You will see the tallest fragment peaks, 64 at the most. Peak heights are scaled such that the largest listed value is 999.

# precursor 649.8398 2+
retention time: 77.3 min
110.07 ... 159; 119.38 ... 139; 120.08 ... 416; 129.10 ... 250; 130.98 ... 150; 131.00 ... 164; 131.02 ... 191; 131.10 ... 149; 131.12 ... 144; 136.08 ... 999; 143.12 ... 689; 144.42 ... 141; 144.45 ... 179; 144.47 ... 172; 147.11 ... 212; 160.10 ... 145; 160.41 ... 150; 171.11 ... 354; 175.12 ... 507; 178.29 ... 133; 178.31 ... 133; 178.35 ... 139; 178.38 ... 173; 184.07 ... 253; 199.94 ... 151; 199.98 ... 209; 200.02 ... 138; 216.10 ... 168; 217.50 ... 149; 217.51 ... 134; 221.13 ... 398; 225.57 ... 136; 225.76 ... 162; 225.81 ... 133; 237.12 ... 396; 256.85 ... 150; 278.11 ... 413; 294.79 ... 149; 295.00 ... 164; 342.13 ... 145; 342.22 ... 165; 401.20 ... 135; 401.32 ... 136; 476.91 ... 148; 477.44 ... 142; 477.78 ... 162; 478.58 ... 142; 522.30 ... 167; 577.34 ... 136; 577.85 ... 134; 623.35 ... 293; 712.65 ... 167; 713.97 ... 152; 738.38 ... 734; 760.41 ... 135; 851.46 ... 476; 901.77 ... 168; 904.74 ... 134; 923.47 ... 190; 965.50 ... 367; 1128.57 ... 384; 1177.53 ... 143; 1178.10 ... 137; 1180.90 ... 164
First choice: AVYNLDTTFVR - 0.99
Modifications: none
Calculated mass: 1297.6667 Da
Error: -1.2 ppm
Source protein: Large ribosomal subunit protein uL23m (A0A0F7SHD2)
Protein's organism: Phaffia rhodozyma
Observed mass: 1297.665 Da
Residues the ladder does not order: A1-V2, T8-V10
Assigned peaks:
120.08  F immonium
136.08  Y immonium
143.12  a2
171.11  b2
175.12  y1
522.30  y4
623.35  y5
738.38  y6
851.46  y7
965.50  y8
1128.57  y9

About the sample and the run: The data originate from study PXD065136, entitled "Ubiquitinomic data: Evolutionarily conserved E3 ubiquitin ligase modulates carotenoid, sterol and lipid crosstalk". Sample species: Phaffia rhodozyma. Recorded for this sample: strain: CBS 6938; material: cells; time: 12 h culture; extract: K-ε-GG ubiquitin remnant peptide enrichment. The peptides come from proteins digested with trypsin. Peptides were fragmented with HCD and the spectra were recorded on Q Exactive HF-X.